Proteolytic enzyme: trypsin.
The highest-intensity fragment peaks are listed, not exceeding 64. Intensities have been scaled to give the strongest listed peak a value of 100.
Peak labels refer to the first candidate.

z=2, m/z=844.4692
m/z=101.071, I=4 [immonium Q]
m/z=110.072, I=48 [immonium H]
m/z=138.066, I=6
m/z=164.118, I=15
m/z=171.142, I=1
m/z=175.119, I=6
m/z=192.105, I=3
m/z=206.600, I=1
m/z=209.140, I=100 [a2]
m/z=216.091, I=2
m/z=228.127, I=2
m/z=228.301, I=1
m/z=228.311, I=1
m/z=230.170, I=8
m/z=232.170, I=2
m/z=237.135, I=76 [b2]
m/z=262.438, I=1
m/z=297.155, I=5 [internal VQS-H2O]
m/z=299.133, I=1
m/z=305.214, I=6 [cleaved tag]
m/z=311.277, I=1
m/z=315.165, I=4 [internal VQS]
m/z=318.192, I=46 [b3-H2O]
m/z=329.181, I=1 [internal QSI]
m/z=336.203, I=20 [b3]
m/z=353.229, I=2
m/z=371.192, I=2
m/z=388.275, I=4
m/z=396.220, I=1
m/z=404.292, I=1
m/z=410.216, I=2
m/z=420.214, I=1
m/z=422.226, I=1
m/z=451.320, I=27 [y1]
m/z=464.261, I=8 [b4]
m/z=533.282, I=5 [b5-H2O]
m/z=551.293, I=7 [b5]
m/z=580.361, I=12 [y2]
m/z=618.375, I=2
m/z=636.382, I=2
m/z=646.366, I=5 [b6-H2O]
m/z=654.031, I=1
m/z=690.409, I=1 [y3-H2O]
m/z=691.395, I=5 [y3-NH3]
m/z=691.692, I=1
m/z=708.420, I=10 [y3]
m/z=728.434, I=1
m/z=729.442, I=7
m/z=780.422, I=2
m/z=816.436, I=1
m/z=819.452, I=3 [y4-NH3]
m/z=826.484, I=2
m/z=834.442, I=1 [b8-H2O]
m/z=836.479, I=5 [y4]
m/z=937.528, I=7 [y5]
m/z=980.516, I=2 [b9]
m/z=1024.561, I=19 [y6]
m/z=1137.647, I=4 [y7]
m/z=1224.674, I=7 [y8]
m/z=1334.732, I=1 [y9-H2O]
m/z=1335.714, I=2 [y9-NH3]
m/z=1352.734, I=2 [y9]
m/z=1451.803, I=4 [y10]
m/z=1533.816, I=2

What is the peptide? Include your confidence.
HVVQSISTQQEK[TMTpro] - 0.99

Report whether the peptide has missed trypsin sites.
No missed cleavages.

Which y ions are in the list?
y1, y2, y3, y4, y5, y6, y7, y8, y9 and y10.

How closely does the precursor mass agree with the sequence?
The computed m/z is 844.4685; the error is therefore +0.8 ppm.

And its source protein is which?
ATP synthase peripheral stalk subunit b, mitochondrial (ATP5PB, P24539), residues 222 to 233.